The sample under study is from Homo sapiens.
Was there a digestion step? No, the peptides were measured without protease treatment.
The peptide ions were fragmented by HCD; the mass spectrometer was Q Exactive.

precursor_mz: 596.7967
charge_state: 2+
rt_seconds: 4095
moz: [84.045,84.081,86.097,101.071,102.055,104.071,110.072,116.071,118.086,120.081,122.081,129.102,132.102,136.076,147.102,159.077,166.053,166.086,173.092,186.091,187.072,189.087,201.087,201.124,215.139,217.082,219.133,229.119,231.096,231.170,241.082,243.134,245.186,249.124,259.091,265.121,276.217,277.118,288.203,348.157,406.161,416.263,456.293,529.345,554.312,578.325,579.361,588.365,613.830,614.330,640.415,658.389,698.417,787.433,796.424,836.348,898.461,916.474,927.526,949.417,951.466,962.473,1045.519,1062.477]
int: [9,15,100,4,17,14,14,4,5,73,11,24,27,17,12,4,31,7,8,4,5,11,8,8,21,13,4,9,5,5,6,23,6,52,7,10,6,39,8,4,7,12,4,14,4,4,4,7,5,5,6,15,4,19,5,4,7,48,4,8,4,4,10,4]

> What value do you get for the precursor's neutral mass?
(m/z − 1.00728) × 2 = 1191.579 Da.

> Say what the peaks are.
imm L/I 86.097, imm F 120.081, a2 249.124, y7 916.474, b2 277.118, y1 132.102, internal-EL 243.134, internal-EL-CO 215.139, y6 787.433, imm E 102.055, y5 658.389, y4 529.345, y3 416.263, y8 1045.519, imm E-H2O 84.045, y2 288.203, internal-EE 259.091, b3 406.161, y7-H2O 898.461, internal-EE-H2O 241.082, internal-EE-CO 231.096, imm Q 101.071

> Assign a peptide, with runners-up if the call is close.
FEEEELQRL
Estimated confidence: 99%

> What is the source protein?
ATP-dependent RNA helicase DDX54 (DDX54, Q8TDD1), residues 552 to 560.

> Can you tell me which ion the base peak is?
m/z 86.097 is identified as imm L/I, representing the immonium ion of leucine or isoleucine.

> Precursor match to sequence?
The computed m/z is 596.7959; the error is therefore +1.4 ppm.